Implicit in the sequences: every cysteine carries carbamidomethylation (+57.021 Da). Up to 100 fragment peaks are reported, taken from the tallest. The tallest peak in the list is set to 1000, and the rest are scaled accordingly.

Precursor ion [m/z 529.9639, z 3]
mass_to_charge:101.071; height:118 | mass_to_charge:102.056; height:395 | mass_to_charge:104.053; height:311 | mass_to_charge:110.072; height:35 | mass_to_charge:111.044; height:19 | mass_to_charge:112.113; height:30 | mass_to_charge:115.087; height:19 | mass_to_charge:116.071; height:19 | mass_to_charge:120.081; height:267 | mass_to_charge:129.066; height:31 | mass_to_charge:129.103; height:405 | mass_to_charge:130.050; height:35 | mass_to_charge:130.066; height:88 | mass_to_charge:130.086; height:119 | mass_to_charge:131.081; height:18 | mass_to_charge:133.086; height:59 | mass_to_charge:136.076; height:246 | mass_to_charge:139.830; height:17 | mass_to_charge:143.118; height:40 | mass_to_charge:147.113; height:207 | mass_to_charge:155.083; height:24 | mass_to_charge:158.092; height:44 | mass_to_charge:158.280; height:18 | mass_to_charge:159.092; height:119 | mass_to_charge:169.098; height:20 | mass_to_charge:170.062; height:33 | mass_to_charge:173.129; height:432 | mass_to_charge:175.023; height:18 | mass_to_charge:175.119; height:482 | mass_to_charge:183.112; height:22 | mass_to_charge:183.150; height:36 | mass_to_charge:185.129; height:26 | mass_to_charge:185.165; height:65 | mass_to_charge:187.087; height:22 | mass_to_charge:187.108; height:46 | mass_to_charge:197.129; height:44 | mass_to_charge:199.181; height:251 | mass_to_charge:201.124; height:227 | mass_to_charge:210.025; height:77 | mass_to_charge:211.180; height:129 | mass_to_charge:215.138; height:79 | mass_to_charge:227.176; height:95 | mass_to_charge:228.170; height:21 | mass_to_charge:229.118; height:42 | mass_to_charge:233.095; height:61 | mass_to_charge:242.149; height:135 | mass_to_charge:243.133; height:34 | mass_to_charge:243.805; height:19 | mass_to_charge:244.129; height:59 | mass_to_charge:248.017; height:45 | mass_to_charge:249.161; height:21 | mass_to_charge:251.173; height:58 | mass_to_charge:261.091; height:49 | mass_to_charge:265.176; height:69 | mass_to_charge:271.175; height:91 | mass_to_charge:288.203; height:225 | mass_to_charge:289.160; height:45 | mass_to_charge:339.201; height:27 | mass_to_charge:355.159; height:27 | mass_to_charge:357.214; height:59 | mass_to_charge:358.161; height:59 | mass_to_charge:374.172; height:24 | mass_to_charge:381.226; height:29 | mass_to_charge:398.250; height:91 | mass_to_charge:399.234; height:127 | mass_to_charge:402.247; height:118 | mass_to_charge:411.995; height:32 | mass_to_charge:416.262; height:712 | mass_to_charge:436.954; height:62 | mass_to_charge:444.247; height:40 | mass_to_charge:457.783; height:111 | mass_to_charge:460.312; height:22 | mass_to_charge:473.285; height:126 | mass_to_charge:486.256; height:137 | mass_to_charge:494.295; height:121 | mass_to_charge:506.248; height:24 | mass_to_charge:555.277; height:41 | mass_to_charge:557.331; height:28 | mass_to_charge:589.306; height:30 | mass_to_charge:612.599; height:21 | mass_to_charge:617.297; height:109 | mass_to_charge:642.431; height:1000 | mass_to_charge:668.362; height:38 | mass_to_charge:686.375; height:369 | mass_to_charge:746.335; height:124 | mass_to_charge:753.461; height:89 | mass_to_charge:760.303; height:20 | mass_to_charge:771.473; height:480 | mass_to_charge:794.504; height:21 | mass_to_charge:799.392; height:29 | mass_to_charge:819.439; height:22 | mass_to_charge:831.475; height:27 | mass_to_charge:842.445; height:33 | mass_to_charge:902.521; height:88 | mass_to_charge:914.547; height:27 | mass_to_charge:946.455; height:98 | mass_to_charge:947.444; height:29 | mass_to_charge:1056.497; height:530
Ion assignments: 175.119 -> y1 +R, 288.203 -> y2 +L, 416.262 -> y3 +Q, 265.176 -> y4(2+) +I, 642.431 -> y5 +L, 771.473 -> y6 +E, 902.521 -> y7 +M, 201.124 -> b2 +TV, 444.247 -> b4 +KD, 557.331 -> b5 +L, 686.375 -> b6 +E, 946.455 -> b8 +ME, 158.092 -> y1-NH3, 271.175 -> y2-NH3, 398.250 -> y3-H2O, 399.234 -> y3-NH3, 753.461 -> y6-H2O, 183.112 -> b2-H2O, 668.362 -> b6-H2O, 173.129 -> a2, 199.181 -> int LI-CO, 215.138 -> int LE-CO, 227.176 -> int LI, 228.170 -> int VK, 229.118 -> int DL, 233.095 -> int EM-CO, 242.149 -> int IQ, 243.133 -> int LE, 244.129 -> int KD, 261.091 -> int EM, 357.214 -> int KDL, 358.161 -> int DLE, 374.172 -> int LEM, 486.256 -> int KDLE, 101.071 -> Imm-Q, 102.056 -> Imm-E, 104.053 -> Imm-M
Proposed sequence: TVKDLEMELIQLR (prob. 0.99)
PTMs: none
Monoisotopic mass: 1586.8702 Da
Mass error: -0.2 ppm
Share of listed intensity explained: 61%
Bond coverage: 10 of 12
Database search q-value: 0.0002
Protein match: Uncharacterized protein (Tb07.22O10.860, Q57XK9)
Protein positions: 457-469
Species: Trypanosoma brucei
Order not fixed by the main ion series: T1-V2, K3-D4

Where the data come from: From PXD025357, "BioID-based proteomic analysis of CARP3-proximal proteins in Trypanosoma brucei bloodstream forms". Organism: Trypanosoma brucei. Recorded for this sample: material: cells; time: bloodstream form. The digesting enzyme was trypsin. The mass spectrometer used for acquisition was Q Exactive. Fragment peaks have been charge-reduced to 1+ wherever their charge could be determined.